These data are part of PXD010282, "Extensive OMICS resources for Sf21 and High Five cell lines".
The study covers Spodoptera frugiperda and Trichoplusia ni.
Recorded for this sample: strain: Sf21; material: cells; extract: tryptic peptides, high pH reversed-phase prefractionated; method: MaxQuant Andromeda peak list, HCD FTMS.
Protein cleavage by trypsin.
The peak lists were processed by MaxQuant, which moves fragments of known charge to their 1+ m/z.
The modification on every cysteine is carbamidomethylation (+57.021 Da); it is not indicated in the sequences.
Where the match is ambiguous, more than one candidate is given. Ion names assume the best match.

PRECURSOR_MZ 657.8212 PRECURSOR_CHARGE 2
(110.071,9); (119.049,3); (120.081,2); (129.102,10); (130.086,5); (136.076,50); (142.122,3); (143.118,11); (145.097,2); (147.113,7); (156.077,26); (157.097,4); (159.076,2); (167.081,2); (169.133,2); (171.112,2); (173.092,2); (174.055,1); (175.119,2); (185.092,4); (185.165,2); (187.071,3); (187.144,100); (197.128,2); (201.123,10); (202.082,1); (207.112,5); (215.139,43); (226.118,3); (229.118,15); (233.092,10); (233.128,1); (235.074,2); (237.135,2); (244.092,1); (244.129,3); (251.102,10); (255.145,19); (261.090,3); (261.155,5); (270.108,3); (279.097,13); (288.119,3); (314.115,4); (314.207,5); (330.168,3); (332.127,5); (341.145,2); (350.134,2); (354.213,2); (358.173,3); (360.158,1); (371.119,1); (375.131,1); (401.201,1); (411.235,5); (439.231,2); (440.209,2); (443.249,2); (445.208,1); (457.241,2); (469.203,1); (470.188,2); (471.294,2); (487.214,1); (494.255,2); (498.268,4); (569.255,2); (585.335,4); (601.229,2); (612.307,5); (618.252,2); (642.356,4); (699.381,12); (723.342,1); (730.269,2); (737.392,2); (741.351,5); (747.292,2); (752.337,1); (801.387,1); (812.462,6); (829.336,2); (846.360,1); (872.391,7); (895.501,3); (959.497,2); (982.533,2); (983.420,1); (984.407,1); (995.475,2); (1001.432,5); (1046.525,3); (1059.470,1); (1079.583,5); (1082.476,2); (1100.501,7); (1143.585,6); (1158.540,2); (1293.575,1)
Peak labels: y1 at 156.077; y2 at 255.145; y3 at 354.213; y4 at 411.235; y5 at 498.268; y6 at 612.307; y7 at 741.351; y8 at 872.391; y9 at 1001.432; y10 at 1100.501; b2 at 215.139; b3 at 314.207; b4 at 443.249; y2-H2O at 237.135; y7-H2O at 723.342; y9-H2O at 983.420; y9-NH3 at 984.407; b2-H2O at 197.128; a2 at 187.144; int. GV-CO at 129.102; int. GV at 157.097; int. VE-CO at 201.123; int. NS at 202.082; int. SGV-H2O at 226.118; int. VE at 229.118; int. EN at 244.092; int. SGV at 244.129; int. EM at 261.090; int. NSGV at 358.173; int. VEM at 360.158; int. MEN at 375.131; immonium H at 110.071
Leading candidate: TIVEMENSGVVH
Probability: 99%
Next best: nothing close
Mods: none; Molecular formula: C55H91N15O20S; Calculated monoisotopic mass: 1313.6286 Da; Backbone bonds with an ion: 10 of 11; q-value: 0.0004; Cleavage: one end was not made by the enzyme; Residues whose order the peaks leave open: T1-I2